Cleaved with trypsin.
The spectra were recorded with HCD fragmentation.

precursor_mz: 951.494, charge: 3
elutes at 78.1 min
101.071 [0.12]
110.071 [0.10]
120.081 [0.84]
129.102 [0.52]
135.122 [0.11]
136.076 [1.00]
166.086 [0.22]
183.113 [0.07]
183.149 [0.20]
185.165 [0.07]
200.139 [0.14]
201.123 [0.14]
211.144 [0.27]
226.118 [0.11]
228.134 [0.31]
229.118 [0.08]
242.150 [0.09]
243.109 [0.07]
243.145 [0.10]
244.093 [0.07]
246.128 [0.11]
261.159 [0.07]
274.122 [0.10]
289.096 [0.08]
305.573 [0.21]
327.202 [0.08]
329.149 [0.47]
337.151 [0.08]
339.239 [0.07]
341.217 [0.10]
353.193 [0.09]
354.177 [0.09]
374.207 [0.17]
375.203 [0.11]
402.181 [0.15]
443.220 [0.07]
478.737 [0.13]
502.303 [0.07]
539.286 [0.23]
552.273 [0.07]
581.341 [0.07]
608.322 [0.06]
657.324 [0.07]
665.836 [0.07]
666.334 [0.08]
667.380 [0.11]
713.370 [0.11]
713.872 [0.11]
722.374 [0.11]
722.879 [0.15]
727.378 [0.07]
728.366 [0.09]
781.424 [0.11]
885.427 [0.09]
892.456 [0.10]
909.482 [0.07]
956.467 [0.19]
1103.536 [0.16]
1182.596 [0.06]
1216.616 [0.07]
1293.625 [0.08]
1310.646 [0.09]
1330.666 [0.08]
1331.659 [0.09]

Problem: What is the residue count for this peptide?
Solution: Length: 24 residues.

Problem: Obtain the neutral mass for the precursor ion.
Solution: With 1.00728 as the proton mass, (m/z − 1.00728) × 3 = 2851.460 Da.

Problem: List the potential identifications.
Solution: EVKGDLENAFLNLVQC[Carbamidomethyl]IQNKPLYF (confidence 98%)

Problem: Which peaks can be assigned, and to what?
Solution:
101.071 → Imm-Q
120.081 → Imm-F
136.076 → Imm-Y
166.086 → y1
183.149 → int(PL-CO)
200.139 → int(LN-CO)
201.123 → a2
211.144 → int(PL)
228.134 → int(LN)
229.118 → b2
242.150 → int(IQ)
243.109 → int(QN)
243.145 → int(NK)
244.093 → int(EN)
246.128 → int(C[Carbamidomethyl]I-CO)
261.159 → int(FL)
274.122 → int(C[Carbamidomethyl]I)
289.096 → int(QC[Carbamidomethyl])
327.202 → int(NLV)
329.149 → y2
339.239 → int(KPL)
341.217 → int(LNL)
374.207 → int(PLY)
375.203 → int(FLN)
402.181 → int(QC[Carbamidomethyl]I)
443.220 → b8 2+
478.737 → b9 2+
502.303 → int(KPLY)
539.286 → y4
552.273 → b10 2+
657.324 → b12-NH3 2+
665.836 → b12 2+
666.334 → b12 2+ isotope
667.380 → y5
713.370 → b13-H2O 2+
713.872 → b13-H2O 2+ isotope
722.374 → b13 2+
722.879 → b13 2+ isotope
781.424 → y6
885.427 → b8
892.456 → y7-NH3
909.482 → y7
956.467 → b9
1103.536 → b10
1182.596 → y9
1216.616 → b11
1293.625 → y10-NH3
1310.646 → y10
1330.666 → b12
1331.659 → b12 isotope